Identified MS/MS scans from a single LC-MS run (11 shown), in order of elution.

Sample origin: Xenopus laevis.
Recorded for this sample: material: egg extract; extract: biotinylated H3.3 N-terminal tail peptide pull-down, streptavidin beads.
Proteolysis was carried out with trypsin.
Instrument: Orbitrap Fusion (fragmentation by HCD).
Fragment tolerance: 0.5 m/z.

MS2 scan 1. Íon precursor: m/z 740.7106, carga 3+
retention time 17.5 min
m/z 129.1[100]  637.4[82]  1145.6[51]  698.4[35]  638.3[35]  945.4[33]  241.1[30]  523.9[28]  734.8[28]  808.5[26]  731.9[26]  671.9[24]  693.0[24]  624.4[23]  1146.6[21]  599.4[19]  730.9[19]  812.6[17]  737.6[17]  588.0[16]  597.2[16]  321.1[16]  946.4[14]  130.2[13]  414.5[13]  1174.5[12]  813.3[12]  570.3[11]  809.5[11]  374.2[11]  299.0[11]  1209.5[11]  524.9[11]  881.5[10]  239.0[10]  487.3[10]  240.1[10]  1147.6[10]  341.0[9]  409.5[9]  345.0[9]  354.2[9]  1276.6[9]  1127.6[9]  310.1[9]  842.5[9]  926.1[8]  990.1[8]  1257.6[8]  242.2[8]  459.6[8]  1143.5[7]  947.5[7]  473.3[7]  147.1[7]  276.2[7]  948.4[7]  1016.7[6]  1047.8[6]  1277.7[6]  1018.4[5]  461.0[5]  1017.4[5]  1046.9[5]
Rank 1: SGVTDHYALDDTHALHLARK
How sure: 99%
Bond coverage: 13 of 19
Labelled peaks:
m/z 147.1: y1
m/z 374.2: y3
m/z 487.3: y4
m/z 624.4: y5
m/z 737.6: y6
m/z 808.5: y7
m/z 945.4: y8
m/z 523.9: y9(2+)
m/z 1276.6: y11
m/z 730.9: y13(2+)
m/z 812.6: y14(2+)
m/z 693.0: y18(3+)
m/z 345.0: b4
m/z 597.2: b6
m/z 1174.5: b11
m/z 129.1: y1-18
m/z 813.3: b8-18
m/z 588.0: b11(2+) or y15(3+)
m/z 734.8: p-18(3+)
m/z 809.5: y7 13C
m/z 946.4: y8 13C
m/z 1277.7: y11 13C

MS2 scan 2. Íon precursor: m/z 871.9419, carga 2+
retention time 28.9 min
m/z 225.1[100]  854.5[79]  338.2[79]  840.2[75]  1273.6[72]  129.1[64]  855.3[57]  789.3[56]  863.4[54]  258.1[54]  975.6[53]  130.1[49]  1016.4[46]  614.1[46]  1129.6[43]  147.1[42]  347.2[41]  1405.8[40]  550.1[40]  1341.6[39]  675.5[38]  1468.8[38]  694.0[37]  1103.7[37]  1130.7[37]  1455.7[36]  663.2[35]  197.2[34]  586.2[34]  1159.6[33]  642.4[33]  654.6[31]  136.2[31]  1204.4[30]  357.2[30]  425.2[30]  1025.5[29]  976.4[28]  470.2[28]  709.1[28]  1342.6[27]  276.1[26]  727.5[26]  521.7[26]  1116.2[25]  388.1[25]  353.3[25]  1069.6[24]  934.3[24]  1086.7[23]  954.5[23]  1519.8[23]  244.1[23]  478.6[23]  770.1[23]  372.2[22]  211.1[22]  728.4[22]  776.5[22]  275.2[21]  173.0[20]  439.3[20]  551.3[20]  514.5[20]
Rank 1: SHLM[+15.9949]EIQVNGGTIAEK
How sure: 99%
Bond coverage: 10 of 15
Labelled peaks:
m/z 147.1: y1
m/z 276.1: y2
m/z 347.2: y3
m/z 675.5: y7
m/z 789.3: y8
m/z 1016.4: y10
m/z 1129.6: y11
m/z 1405.8: y13
m/z 225.1: b2
m/z 338.2: b3
m/z 614.1: b5
m/z 727.5: b6
m/z 954.5: b8
m/z 642.4: b12(2+)
m/z 129.1: y1-18
m/z 197.2: a2
m/z 586.2: a5
m/z 1130.7: y11 13C

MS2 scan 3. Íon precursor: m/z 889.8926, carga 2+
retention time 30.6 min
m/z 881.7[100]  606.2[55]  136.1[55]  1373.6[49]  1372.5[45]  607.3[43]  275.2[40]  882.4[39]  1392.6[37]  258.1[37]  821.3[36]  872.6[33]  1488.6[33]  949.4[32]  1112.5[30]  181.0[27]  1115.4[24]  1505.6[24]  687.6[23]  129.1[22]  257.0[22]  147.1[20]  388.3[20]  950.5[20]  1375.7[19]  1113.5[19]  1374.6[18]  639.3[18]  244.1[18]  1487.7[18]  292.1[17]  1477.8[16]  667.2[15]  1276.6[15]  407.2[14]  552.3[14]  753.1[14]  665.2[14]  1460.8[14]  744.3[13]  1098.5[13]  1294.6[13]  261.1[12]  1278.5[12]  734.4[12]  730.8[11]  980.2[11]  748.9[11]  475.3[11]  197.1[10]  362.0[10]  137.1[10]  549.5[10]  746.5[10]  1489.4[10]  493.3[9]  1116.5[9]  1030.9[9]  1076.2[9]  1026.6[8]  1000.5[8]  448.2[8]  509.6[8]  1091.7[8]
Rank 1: YQDPYYQSQPGYGGR
How sure: 99%
Bond coverage: 7 of 14 | Protein's organism: Xenopus laevis
Labelled peaks:
m/z 606.2: y6
m/z 734.4: y7
m/z 821.3: y8
m/z 949.4: y9
m/z 475.3: y9(2+)
m/z 1112.5: y10
m/z 1372.5: y12
m/z 1487.7: y13
m/z 744.3: y13(2+)
m/z 292.1: b2
m/z 407.2: b3
m/z 667.2: b5
m/z 275.2: b2-17
m/z 639.3: a5
m/z 881.7: p-17(2+)
m/z 950.5: y9 13C
m/z 1113.5: y10 13C

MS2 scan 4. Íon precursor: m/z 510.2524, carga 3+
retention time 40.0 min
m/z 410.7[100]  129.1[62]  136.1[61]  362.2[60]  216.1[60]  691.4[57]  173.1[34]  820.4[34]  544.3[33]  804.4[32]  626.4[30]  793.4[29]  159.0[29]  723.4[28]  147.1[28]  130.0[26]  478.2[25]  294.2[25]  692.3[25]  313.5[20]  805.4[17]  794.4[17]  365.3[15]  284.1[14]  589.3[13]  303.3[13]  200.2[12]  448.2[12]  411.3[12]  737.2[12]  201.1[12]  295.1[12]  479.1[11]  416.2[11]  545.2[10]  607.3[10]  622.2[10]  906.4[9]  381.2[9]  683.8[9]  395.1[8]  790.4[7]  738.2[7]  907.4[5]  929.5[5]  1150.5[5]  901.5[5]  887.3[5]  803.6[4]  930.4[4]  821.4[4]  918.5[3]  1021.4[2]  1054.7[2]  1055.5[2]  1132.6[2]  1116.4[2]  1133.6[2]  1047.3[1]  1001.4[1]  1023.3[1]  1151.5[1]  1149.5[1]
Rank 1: YSKENDWQLAFK
How sure: 99%
Bond coverage: 8 of 11
Labelled peaks:
m/z 147.1: y1
m/z 294.2: y2
m/z 365.3: y3
m/z 478.2: y4
m/z 1021.4: y8
m/z 1150.5: y9
m/z 622.2: b5
m/z 737.2: b6
m/z 129.1: y1-18
m/z 589.3: y5-17
m/z 362.2: b3-17
m/z 136.1: imm. Y
m/z 159.0: imm. W
m/z 479.1: y4 13C
m/z 738.2: b6 13C
m/z 1151.5: y9 13C

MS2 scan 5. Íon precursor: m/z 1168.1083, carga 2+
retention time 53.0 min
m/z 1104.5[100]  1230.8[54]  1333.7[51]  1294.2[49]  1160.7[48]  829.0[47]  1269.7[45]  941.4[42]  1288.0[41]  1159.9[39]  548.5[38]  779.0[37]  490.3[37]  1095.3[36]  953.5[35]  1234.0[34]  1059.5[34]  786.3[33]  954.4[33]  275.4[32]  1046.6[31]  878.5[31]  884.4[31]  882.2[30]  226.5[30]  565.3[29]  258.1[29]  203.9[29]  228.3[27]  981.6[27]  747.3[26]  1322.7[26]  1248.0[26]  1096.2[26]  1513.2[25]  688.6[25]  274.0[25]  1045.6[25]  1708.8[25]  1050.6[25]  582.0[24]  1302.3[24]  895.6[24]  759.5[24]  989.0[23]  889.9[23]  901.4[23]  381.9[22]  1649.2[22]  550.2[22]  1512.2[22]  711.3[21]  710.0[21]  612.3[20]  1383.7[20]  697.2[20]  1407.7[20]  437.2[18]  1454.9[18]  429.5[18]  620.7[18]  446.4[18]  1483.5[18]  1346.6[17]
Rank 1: KPPNQMQENPVGSLQELAVQK
How sure: 98%
Bond coverage: 8 of 20
Labelled peaks:
m/z 275.4: y2
m/z 1512.2: y14
m/z 1104.5: y20(2+)
m/z 226.5: b2
m/z 565.3: b5
m/z 953.5: b8
m/z 1407.7: b13
m/z 1649.2: b15
m/z 548.5: b5-17
m/z 1050.6: b9-17
m/z 1095.3: b20(2+) or y20-18(2+)
m/z 1513.2: y14 13C

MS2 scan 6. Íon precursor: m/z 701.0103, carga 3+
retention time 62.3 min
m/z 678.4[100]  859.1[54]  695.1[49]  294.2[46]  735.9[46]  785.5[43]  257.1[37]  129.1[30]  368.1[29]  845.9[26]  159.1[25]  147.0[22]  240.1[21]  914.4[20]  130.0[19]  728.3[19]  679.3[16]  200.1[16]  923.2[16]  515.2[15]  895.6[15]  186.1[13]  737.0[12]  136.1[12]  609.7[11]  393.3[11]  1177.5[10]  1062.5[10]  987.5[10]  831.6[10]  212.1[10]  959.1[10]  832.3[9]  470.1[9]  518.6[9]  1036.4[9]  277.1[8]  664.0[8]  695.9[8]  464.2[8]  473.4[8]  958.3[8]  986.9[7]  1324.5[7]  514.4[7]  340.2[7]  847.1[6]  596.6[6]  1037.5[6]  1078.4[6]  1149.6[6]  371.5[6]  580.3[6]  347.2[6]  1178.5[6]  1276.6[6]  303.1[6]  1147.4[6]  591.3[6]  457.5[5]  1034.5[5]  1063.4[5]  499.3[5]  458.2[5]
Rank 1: QGAQFVDYRPESGSWVFK
How sure: 99%
Bond coverage: 12 of 17
Labelled peaks:
m/z 147.0: y1
m/z 294.2: y2
m/z 393.3: y3
m/z 470.1: y8(2+)
m/z 1036.4: y9
m/z 518.6: y9(2+)
m/z 678.4: y11(2+)
m/z 735.9: y12(2+)
m/z 785.5: y13(2+)
m/z 859.1: y14(2+)
m/z 923.2: y15(2+)
m/z 958.3: y16(2+)
m/z 986.9: y17(2+)
m/z 186.1: b2
m/z 257.1: b3
m/z 277.1: y2-17
m/z 240.1: b3-17
m/z 368.1: b4-17
m/z 514.4: b5-18
m/z 515.2: b5-17
m/z 728.3: b7-18
m/z 845.9: b15-18(2+)
m/z 895.6: b16-18(2+)
m/z 129.1: y1-18 or b3(2+)
m/z 695.1: p-18(3+)
m/z 136.1: imm. Y
m/z 159.1: imm. W
m/z 1037.5: y9 13C

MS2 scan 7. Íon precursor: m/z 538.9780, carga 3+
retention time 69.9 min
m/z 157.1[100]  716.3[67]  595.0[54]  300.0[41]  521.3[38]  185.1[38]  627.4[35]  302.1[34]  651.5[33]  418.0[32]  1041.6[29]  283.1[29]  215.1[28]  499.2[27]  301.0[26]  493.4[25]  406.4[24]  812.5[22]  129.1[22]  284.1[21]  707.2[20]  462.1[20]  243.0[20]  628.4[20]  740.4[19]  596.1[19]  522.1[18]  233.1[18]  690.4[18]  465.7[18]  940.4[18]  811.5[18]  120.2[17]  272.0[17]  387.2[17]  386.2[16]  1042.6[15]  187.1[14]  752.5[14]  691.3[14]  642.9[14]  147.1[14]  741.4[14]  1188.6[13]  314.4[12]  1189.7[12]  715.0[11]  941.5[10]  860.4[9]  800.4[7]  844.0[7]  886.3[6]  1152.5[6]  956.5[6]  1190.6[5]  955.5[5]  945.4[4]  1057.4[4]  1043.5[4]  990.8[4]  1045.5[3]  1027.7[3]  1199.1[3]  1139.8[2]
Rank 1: AIELFTEAIKLNPR
How sure: 99%
Bond coverage: 11 of 13 | Protein's organism: Xenopus laevis
Labelled peaks:
m/z 272.0: y2
m/z 386.2: y3
m/z 499.2: y4
m/z 627.4: y5
m/z 740.4: y6
m/z 811.5: y7
m/z 406.4: y7(2+)
m/z 940.4: y8
m/z 1041.6: y9
m/z 521.3: y9(2+)
m/z 1188.6: y10
m/z 595.0: y10(2+)
m/z 651.5: y11(2+)
m/z 716.3: y12(2+)
m/z 185.1: b2
m/z 157.1: a2 or y1-18
m/z 314.4: y8(3+) or y5(2+)
m/z 941.5: y8 13C
m/z 1042.6: y9 13C
m/z 1189.7: y10 13C

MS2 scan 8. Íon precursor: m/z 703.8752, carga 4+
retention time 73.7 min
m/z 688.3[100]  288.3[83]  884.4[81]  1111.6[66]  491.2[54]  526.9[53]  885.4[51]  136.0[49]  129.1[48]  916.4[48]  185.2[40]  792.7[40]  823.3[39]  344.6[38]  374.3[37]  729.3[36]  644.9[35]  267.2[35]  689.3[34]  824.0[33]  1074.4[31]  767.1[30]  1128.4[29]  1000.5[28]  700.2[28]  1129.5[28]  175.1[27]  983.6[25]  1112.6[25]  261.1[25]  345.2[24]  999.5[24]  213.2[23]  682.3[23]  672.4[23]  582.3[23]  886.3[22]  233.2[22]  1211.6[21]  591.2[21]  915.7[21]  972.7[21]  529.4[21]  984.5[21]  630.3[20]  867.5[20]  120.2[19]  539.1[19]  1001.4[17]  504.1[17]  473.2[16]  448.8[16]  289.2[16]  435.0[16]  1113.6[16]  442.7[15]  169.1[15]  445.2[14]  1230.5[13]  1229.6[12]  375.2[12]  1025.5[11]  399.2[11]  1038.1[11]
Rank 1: VIYHLDEEETPYLVKVPVPSTDIR
How sure: 99%
Bond coverage: 12 of 23 | Protein's organism: Xenopus laevis
Labelled peaks:
m/z 175.1: y1
m/z 288.3: y2
m/z 504.1: y4
m/z 591.2: y5
m/z 688.3: y6
m/z 344.6: y6(2+)
m/z 884.4: y8
m/z 442.7: y8(2+)
m/z 983.6: y9
m/z 1111.6: y10
m/z 792.7: y14(2+)
m/z 213.2: b2
m/z 999.5: b8
m/z 1128.4: b9
m/z 1229.6: b10
m/z 915.7: b15(2+)
m/z 1211.6: b10-18
m/z 185.2: a2
m/z 867.5: y22(3+) or y8-17
m/z 136.0: imm. Y
m/z 689.3: y6 13C
m/z 885.4: y8 13C
m/z 1112.6: y10 13C

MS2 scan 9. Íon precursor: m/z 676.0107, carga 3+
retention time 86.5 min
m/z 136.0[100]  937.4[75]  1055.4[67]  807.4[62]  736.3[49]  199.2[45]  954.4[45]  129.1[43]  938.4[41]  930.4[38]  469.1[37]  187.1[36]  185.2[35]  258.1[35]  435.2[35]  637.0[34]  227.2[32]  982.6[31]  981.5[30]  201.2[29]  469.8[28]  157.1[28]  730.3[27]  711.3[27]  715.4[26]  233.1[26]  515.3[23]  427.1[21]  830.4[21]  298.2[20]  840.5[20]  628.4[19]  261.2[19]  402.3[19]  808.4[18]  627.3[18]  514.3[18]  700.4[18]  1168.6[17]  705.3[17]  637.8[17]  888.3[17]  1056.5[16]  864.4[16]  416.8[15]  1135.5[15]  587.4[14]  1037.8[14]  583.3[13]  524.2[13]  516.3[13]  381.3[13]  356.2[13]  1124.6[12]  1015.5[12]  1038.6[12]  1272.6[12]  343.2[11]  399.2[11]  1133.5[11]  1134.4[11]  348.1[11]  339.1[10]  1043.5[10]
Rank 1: IIEINFYPVPEAEYSNK
How sure: 99%
Bond coverage: 10 of 16
Labelled peaks:
m/z 261.2: y2
m/z 348.1: y3
m/z 711.3: y6
m/z 840.5: y7
m/z 937.4: y8
m/z 1133.5: y10
m/z 227.2: b2
m/z 356.2: b3
m/z 583.3: b5
m/z 730.3: b6
m/z 129.1: y1-18
m/z 199.2: a2
m/z 469.1: y8(2+) or b4
m/z 136.0: imm. Y
m/z 938.4: y8 13C

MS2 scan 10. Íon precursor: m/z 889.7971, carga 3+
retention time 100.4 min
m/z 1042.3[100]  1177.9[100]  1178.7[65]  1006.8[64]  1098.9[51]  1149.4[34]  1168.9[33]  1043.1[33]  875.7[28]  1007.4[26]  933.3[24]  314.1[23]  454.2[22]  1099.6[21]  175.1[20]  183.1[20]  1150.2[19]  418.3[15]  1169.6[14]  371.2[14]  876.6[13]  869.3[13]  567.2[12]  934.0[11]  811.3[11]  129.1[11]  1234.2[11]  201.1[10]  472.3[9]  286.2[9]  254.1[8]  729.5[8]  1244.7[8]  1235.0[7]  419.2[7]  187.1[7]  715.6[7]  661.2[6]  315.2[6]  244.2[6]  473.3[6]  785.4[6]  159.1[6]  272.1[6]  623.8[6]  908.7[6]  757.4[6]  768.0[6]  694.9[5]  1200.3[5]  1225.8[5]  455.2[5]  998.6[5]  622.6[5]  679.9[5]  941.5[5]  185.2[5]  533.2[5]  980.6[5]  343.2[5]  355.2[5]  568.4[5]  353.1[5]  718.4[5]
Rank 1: [+42.0106]-SALGTLAFDEYGRPFIIIKDQDR
How sure: 99%
Bond coverage: 15 of 22
Labelled peaks:
m/z 175.1: y1
m/z 418.3: y3
m/z 533.2: y4
m/z 661.2: y5
m/z 1244.7: y10
m/z 729.5: y12(2+)
m/z 811.3: y13(2+)
m/z 875.7: y14(2+)
m/z 933.3: y15(2+)
m/z 1006.8: y16(2+)
m/z 1042.3: y17(2+)
m/z 1098.9: y18(2+)
m/z 1149.4: y19(2+)
m/z 1177.9: y20(2+)
m/z 1234.2: y21(2+)
m/z 201.1: b2
m/z 314.1: b3
m/z 371.2: b4
m/z 472.3: b5
m/z 272.1: y2-18
m/z 757.4: y6-17
m/z 183.1: b2-18
m/z 353.1: b4-18
m/z 454.2: b5-18
m/z 567.2: b6-18
m/z 286.2: a3
m/z 343.2: a4
m/z 455.2: b5-18 13C
m/z 568.4: b6-18 13C

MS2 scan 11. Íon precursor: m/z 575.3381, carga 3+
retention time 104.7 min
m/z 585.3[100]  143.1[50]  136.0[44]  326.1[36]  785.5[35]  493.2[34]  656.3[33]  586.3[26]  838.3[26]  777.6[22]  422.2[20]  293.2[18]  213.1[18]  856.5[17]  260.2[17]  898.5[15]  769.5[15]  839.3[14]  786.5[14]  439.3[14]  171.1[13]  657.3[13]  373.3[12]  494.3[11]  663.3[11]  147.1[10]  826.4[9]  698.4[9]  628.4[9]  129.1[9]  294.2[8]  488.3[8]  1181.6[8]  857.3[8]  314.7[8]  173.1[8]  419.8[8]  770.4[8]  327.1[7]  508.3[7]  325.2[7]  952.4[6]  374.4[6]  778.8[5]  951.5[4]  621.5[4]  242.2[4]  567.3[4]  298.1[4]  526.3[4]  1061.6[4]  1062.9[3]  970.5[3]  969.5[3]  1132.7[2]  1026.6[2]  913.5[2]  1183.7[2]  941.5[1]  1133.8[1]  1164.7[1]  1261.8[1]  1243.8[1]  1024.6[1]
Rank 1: GLPPVQAYLSIPDIIK
How sure: 99%
Bond coverage: 11 of 15 | Protein's organism: Xenopus laevis
Labelled peaks:
m/z 147.1: y1
m/z 260.2: y2
m/z 373.3: y3
m/z 488.3: y4
m/z 585.3: y5
m/z 293.2: y5(2+)
m/z 698.4: y6
m/z 785.5: y7
m/z 898.5: y8
m/z 1061.6: y9
m/z 1132.7: y10
m/z 777.6: y14(2+)
m/z 171.1: b2
m/z 663.3: b7
m/z 826.4: b8
m/z 1026.6: b10
m/z 129.1: y1-18
m/z 242.2: y2-18
m/z 143.1: a2
m/z 136.0: imm. Y
m/z 586.3: y5 13C
m/z 786.5: y7 13C
m/z 1133.8: y10 13C